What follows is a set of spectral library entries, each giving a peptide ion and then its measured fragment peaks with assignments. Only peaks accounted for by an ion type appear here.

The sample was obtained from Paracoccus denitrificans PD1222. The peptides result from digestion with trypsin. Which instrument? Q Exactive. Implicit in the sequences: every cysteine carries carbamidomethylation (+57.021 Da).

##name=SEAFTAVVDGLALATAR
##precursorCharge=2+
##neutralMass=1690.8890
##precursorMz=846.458
#Ion m/z	abundance	annotation
120.081	31	F immonium
175.119	23	y1
189.087	16	a2
199.071	6	b2-H2O
217.083	55	b2
270.109	6	b3-H2O
288.120	81	b3
302.151	12	internal AFT-H2O
320.161	14	internal AFT
347.203	11	y3
407.193	5	a4
418.241	16	y4
435.189	5	b4
518.224	11	b5-H2O
531.324	13	y5
543.325	14	y11²⁺
589.259	26	b6-H2O
602.364	21	y6
607.273	11	b6
688.329	6	b7-H2O
706.337	6	b7
715.446	5	y7
772.468	62	y8
887.498	63	y9
986.565	100	y10
1085.632	75	y11
1156.675	54	y12
1257.718	49	y13
1404.781	5	y14
Assignment confidence: 90%

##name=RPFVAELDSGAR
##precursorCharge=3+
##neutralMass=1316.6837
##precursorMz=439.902
#Ion m/z	abundance	annotation
102.056	39	E immonium
112.088	5	R-NH3 immonium
120.081	8	F immonium
157.109	6	y1-H2O
158.092	10	y1-NH3
173.092	6	internal AE-CO
175.072	5	internal DS-CO
175.119	27	y1
201.087	14	internal AE
203.066	2	internal DS
216.099	14	internal SGA
246.157	5	y2
254.162	10	b2
286.151	5	y3-NH3
303.178	26	y3
350.693	2	b6²⁺
372.199	2	y4-H2O
373.184	4	y4-NH3
390.210	100	y4
401.230	31	b3
472.305	23	a4
487.226	12	y5-H2O
500.298	45	b4
505.237	96	y5
543.341	16	a5
571.336	49	b5
600.309	4	y6-H2O
618.321	30	y6
672.384	26	a6
682.362	4	b6-H2O
700.379	88	b6
729.353	6	y7-H2O
747.363	9	y7
813.464	2	b7
818.398	6	y8
928.492	4	b8
Assignment confidence: 99%

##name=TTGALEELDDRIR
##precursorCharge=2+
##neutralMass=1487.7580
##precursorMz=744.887
#Ion m/z	abundance	annotation
175.120	100	y1
203.103	36	b2
242.114	29	b3-H2O
260.125	12	b3
288.205	11	y2
303.165	10	a4
313.151	9	b4-H2O
331.161	37	b4
426.236	11	b5-H2O
444.303	74	y3
458.747	26	y7²⁺
541.320	10	y4-H2O
542.314	9	y4-NH3
559.335	40	y4
643.843	13	y11²⁺
674.356	14	y5
735.873	26	parent-H2O²⁺
770.427	11	y6-NH3
899.459	13	y7-NH3
1028.501	26	y8-NH3
1201.570	9	b11
1269.641	12	y11-NH3
1286.666	10	y11
Assignment confidence: 99%

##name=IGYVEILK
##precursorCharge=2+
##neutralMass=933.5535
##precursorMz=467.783
#Ion m/z	abundance	annotation
72.082	38	V immonium
84.045	2	E-H2O immonium
84.082	6	K-NH3 immonium
86.097	100	L/I immonium
102.055	4	E immonium
129.102	12	y1-H2O
130.086	2	y1-NH3
136.076	14	Y immonium
143.118	6	a2
147.113	8	y1
171.113	8	b2
221.093	1	internal GY
229.119	5	internal VE
260.197	4	y2
320.161	2	internal GYV
342.204	2	internal VEI
373.281	2	y3
449.204	6	internal GYVE
502.325	4	y4
562.286	2	b5
601.393	4	y5
764.461	4	y6
821.475	15	y7
Assignment confidence: 99%